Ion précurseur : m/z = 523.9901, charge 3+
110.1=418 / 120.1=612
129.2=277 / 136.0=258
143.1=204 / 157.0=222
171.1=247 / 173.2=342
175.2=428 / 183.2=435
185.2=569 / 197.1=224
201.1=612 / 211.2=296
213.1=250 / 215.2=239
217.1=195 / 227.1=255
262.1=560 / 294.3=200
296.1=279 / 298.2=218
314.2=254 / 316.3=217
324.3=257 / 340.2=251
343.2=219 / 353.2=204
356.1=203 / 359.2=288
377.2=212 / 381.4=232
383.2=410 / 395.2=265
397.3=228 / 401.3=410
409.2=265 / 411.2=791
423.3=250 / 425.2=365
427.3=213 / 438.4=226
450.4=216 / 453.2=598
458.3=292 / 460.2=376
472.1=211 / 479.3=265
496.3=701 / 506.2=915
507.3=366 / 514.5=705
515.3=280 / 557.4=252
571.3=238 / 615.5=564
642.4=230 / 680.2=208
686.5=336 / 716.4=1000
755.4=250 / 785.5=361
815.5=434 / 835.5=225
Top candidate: LSAAEVALVTTLLLR
How sure: 0.50
Other contenders: LSAAEVAIVTTLLLR (0.50)
These differ only by I and L, which have the same mass.
Measured neutral mass: 1568.948 Da
Peak labels under the best match:
110.1=418 [n/a] / 120.1=612 [n/a]
129.2=277 [n/a] / 136.0=258 [n/a]
143.1=204 [n/a] / 157.0=222 [n/a]
171.1=247 [n/a] / 173.2=342 [a2]
175.2=428 [y1] / 183.2=435 [b2-H2O]
185.2=569 [n/a] / 197.1=224 [n/a]
201.1=612 [b2] / 211.2=296 [n/a]
213.1=250 [n/a] / 215.2=239 [n/a]
217.1=195 [n/a] / 227.1=255 [n/a]
262.1=560 [n/a] / 294.3=200 [n/a]
296.1=279 [n/a] / 298.2=218 [n/a]
314.2=254 [n/a] / 316.3=217 [n/a]
324.3=257 [n/a] / 340.2=251 [n/a]
343.2=219 [b4] / 353.2=204 [n/a]
356.1=203 [n/a] / 359.2=288 [n/a]
377.2=212 [n/a] / 381.4=232 [n/a]
383.2=410 [n/a] / 395.2=265 [n/a]
397.3=228 [n/a] / 401.3=410 [y3]
409.2=265 [n/a] / 411.2=791 [n/a]
423.3=250 [n/a] / 425.2=365 [n/a]
427.3=213 [n/a] / 438.4=226 [n/a]
450.4=216 [n/a] / 453.2=598 [n/a]
458.3=292 [n/a] / 460.2=376 [n/a]
472.1=211 [n/a] / 479.3=265 [n/a]
496.3=701 [n/a] / 506.2=915 [n/a]
507.3=366 [n/a] / 514.5=705 [y4]
515.3=280 [y4 13C] / 557.4=252 [n/a]
571.3=238 [b6] / 615.5=564 [y5]
642.4=230 [b7] / 680.2=208 [n/a]
686.5=336 [n/a] / 716.4=1000 [y6]
755.4=250 [b8] / 785.5=361 [n/a]
815.5=434 [y7] / 835.5=225 [n/a]

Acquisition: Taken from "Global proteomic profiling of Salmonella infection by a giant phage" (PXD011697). The sample: organism: Salmonella enterica serovar Typhimurium; material: cells; medium: M9CA medium with glucose. Protein digestion was performed with trypsin. Which instrument? Orbitrap Fusion Lumos. Fragment masses are of low resolution, good to about 0.5 m/z.